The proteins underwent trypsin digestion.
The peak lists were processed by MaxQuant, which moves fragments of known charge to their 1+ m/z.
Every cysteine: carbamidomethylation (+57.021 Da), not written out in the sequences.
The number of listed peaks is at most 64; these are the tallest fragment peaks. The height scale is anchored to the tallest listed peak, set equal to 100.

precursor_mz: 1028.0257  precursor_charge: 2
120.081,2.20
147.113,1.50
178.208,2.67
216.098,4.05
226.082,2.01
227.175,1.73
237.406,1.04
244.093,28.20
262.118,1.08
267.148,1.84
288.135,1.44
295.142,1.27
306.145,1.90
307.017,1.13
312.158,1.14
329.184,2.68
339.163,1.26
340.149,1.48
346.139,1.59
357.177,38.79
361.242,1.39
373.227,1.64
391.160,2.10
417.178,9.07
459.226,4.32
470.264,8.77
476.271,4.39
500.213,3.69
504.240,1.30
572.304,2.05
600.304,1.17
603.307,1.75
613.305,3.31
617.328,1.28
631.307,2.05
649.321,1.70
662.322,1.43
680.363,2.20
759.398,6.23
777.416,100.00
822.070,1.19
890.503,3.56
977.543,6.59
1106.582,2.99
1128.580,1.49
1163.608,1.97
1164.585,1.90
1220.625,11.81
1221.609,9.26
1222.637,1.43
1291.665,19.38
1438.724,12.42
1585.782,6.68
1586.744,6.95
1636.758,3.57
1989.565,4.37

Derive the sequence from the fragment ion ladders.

Neutral mass 2054.037 Da (precursor m/z 1028.0257, 2+).

y ladder as read from the C-terminus, with water plus a proton (19.018) as the base:
y1 147.113: +128.095 = K
y3 361.242: +214.129 = a gap consistent with L/I + T
y4 476.271: +115.029 = D
y6 680.363: +204.092 = a gap consistent with F + G
y7 777.416: +97.053 = P
y8 890.503: +113.087 = L/I
y9 977.543: +87.040 = S
y10 1106.582: +129.039 = E
y11 1163.608: +57.026 = G
y12 1220.625: +57.017 = G
y13 1291.665: +71.040 = A
y14 1438.724: +147.059 = F
y15 1585.782: +147.058 = F
Final y -> MH+: 469.26 = an unread stretch

We read the b series from the N-terminus, starting from a proton (1.007):
b2 244.093: +243.086 = a gap consistent with D + Q, or E + N, or G + W
b3 357.177: +113.084 = L/I
b4 470.264: +113.087 = L/I
b5 617.328: +147.064 = F

That gives {243.086}LLFFAGGESLP{204.092}D{214.129}K; these steps do not settle the rest. Mass does not tell L from I, so L stands for either.

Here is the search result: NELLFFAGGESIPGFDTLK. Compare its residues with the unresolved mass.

243.086 = NE (calculated 243.086)
204.092 = GF (calculated 204.090)
214.129 = TL (calculated 214.132)
The whole peptide comes to 2054.036 Da, against 2054.037 measured.

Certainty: 0.99
Interpreted peaks:
y7	777.416
b3	357.177
b2	244.093
y13	1291.665
y14	1438.724
y12	1220.625
internal-PGFD	417.178
b4	470.264
y15	1585.782
y9	977.543
y7-H2O	759.398
y4	476.271
a2	216.098
y8	890.503
y10	1106.582
a3	329.184
immonium F	120.081
y6	680.363
internal-PGFDTL	631.307
b2-H2O	226.082
y11	1163.608
internal-LL	227.175
y1	147.113
b3-NH3	340.149
y3	361.242
b5	617.328
b3-H2O	339.163
b5-NH3	600.304